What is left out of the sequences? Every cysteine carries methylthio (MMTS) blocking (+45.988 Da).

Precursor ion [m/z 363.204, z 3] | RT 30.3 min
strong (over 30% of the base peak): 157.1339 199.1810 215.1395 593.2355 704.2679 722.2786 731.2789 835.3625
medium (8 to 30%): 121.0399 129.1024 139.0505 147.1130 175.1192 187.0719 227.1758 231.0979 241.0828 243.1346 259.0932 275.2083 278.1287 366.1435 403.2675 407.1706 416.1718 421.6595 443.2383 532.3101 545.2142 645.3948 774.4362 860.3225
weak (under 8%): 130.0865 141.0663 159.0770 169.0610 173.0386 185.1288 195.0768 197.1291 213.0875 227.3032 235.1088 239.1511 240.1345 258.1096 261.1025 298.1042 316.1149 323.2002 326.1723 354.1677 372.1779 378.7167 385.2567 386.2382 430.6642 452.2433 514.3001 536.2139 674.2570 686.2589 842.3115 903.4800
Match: ALEEIEQKK, 0.99
PTMs: none
Explained intensity: 21%
Marked peaks: 129.1024: y1-H2O; 130.0865: y1-NH3; 147.1130: y1; 157.1339: a2; 185.1288: b2; 275.2083: y2; 323.2002: y5(2+); 378.7167: y6-H2O(2+); 385.2567: y3-H2O; 386.2382: y3-NH3; 403.2675: y3; 443.2383: y7-H2O(2+); 452.2433: y7(2+); 514.3001: y4-H2O; 532.3101: y4; 645.3948: y5; 774.4362: y6; 903.4800: y7

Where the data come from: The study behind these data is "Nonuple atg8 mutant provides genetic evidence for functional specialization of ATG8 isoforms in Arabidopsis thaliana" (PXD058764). Sample origin: Arabidopsis thaliana. Conditions of this sample: strain: Col-0; material: seedlings, 7-day-old; extract: streptavidin pull-down of biotinylated proteins, on-bead trypsin digest. The proteins underwent trypsin digestion. These are HCD spectra acquired on Orbitrap Exploris 480.